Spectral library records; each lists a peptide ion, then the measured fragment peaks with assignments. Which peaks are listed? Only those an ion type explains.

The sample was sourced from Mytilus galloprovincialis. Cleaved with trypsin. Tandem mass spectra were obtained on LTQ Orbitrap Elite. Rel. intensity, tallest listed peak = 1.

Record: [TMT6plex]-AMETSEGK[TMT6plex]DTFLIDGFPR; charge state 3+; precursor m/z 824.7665
1) (476.262, 1.000) <y4>
2) (230.170, 0.446) <cleaved tag>
3) (1065.569, 0.328) <y9>
4) (255.145, 0.225) <y2-NH3>
5) (120.081, 0.169) <imm F>
6) (301.207, 0.155) <b1>
7) (561.286, 0.139) <b3>
8) (272.172, 0.138) <y2>
9) (175.119, 0.095) <y1>
10) (591.289, 0.082) <y5>
11) (432.248, 0.066) <b2>
12) (273.213, 0.063) <a1>
13) (878.414, 0.062) <b6>
14) (749.370, 0.057) <b5>
15) (817.458, 0.050) <y7>
16) (1180.599, 0.049) <y10>
17) (964.528, 0.048) <y8>
Probability: 0.99

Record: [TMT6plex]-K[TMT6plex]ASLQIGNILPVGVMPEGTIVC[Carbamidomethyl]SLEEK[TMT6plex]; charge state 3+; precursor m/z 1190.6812
1) (1590.820, 1.000) <y12>
2) (1270.786, 0.982) <b8>
3) (1496.949, 0.520) <b10>
4) (994.503, 0.421) <y6>
5) (1383.873, 0.397) <b9>
6) (1093.572, 0.383) <y7>
7) (986.637, 0.304) <b5>
8) (254.150, 0.202) <int. PVG>
9) (834.476, 0.202) <y5>
10) (1156.740, 0.166) <b7>
11) (1355.874, 0.162) <a9>
12) (1721.859, 0.162) <y13>
13) (1206.657, 0.144) <y8>
14) (1364.725, 0.132) <y10>
15) (634.358, 0.131) <y3>
16) (858.576, 0.120) <b4>
17) (1242.797, 0.119) <a8>
18) (1877.942, 0.118) <y15>
19) (230.170, 0.115) <cleaved tag>
20) (505.317, 0.110) <y2>
21) (1099.723, 0.105) <b6>
22) (353.217, 0.090) <int. PVGV>
23) (376.274, 0.088) <y1>
24) (169.133, 0.078) <int. PV-CO>
25) (1307.700, 0.076) <y9>
26) (958.641, 0.074) <a5>
27) (587.431, 0.074) <b1>
28) (1468.951, 0.066) <a10>
29) (385.172, 0.064) <int. PEGT>
30) (197.128, 0.063) <int. PV>
31) (745.497, 0.058) <b3>
32) (747.444, 0.055) <y4>
33) (1493.772, 0.048) <y11>
Probability: 0.99

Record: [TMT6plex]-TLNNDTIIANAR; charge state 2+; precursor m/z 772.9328
1) (230.171, 1.000) <cleaved tag>
2) (758.453, 0.868) <y7>
3) (888.462, 0.564) <b6>
4) (787.412, 0.553) <b5>
5) (1001.545, 0.466) <b7>
6) (1114.628, 0.443) <b8>
7) (331.218, 0.436) <b1>
8) (870.458, 0.364) <b6-H2O>
9) (175.119, 0.338) <y1>
10) (544.321, 0.291) <y5>
11) (1101.564, 0.272) <y10>
12) (873.482, 0.249) <y8>
13) (973.557, 0.247) <a7>
14) (246.157, 0.192) <y2>
15) (987.528, 0.181) <y9>
Probability: 0.99

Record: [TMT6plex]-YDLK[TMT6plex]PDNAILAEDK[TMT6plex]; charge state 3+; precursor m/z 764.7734
1) (230.170, 1.000) <cleaved tag>
2) (508.262, 0.510) <b2>
3) (804.467, 0.496) <y5>
4) (620.346, 0.467) <y3>
5) (376.277, 0.463) <y1>
6) (1314.704, 0.404) <y10>
7) (691.385, 0.335) <y4>
8) (1102.634, 0.238) <y8>
9) (491.304, 0.186) <y2>
Probability: 0.99

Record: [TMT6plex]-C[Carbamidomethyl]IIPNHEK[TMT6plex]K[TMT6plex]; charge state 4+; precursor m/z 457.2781
1) (390.201, 1.000) <b1>
2) (503.285, 0.894) <b2>
3) (110.069, 0.755) <imm H>
4) (230.170, 0.539) <cleaved tag>
5) (376.276, 0.460) <y1>
6) (475.290, 0.382) <a2>
7) (616.370, 0.357) <b3>
8) (362.206, 0.177) <a1>
9) (1210.728, 0.130) <y6>
10) (999.635, 0.094) <y4>
11) (827.467, 0.081) <b5>
12) (1193.710, 0.066) <y6-NH3>
13) (431.792, 0.061) <y3^2>
Probability: 0.99